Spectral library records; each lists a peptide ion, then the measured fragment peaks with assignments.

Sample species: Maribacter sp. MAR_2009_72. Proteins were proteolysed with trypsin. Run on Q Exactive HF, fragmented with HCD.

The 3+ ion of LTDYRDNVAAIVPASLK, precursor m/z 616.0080
129.10 = 38 (y1-H2O)
130.09 = 11 (y1-NH3)
136.08 = 10 (Y immonium)
142.12 = 8
147.11 = 21 (y1)
157.13 = 8 (int AI-CO)
169.13 = 14
185.13 = 7 (int AI)
187.14 = 13 (a2)
215.14 = 11 (b2)
228.13 = 8
251.10 = 12
256.13 = 10 (int PAS)
260.20 = 12 (y2)
312.15 = 7 (b3-H2O)
347.23 = 10 (y3)
351.20 = 6
369.22 = 7 (int PASL)
475.24 = 25
476.28 = 10
497.31 = 7 (y5-H2O)
515.32 = 100 (y5)
614.39 = 33 (y6)
727.47 = 19 (y7)
758.92 = 10 (y14 2+)
798.51 = 38 (y8)
816.44 = 14 (y15 2+)
822.45 = 18
866.96 = 9 (y16 2+)
869.55 = 18 (y9)
878.40 = 30 (b7)
879.39 = 8
949.48 = 16 (a8)
951.55 = 8
977.47 = 14 (b8)
978.46 = 7
1048.50 = 9 (b9)
1117.55 = 6
1119.55 = 32 (b10)
1232.63 = 7 (b11)
Match confidence: 0.99

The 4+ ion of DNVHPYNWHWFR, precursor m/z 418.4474
120.08 = 100 (F immonium)
129.10 = 72
130.09 = 23
136.08 = 49 (Y immonium)
147.11 = 46
159.09 = 32 (W immonium)
166.06 = 14
173.13 = 16
175.12 = 81 (y1)
200.14 = 17
212.07 = 15 (b2-H2O)
220.11 = 23
233.13 = 35 (int PY-CO)
237.13 = 15 (int VH)
245.12 = 23
261.12 = 16 (int PY)
289.13 = 22
304.10 = 18
317.12 = 28
322.19 = 28 (y2)
323.17 = 28 (y4 2+)
361.16 = 19
375.17 = 15 (int PYN)
383.20 = 14
400.22 = 23
401.21 = 22
407.69 = 16 (y5-NH3 2+)
416.21 = 16 (y5 2+)
448.21 = 23 (y9 3+)
473.23 = 19 (y6 2+)
478.71 = 15
488.31 = 24
508.27 = 83 (y3)
554.76 = 22 (y7 2+)
601.39 = 30
603.29 = 63 (y8 2+)
645.33 = 38 (y4)
672.43 = 19
831.40 = 22 (y5)
945.45 = 24 (y6)
Match confidence: 0.95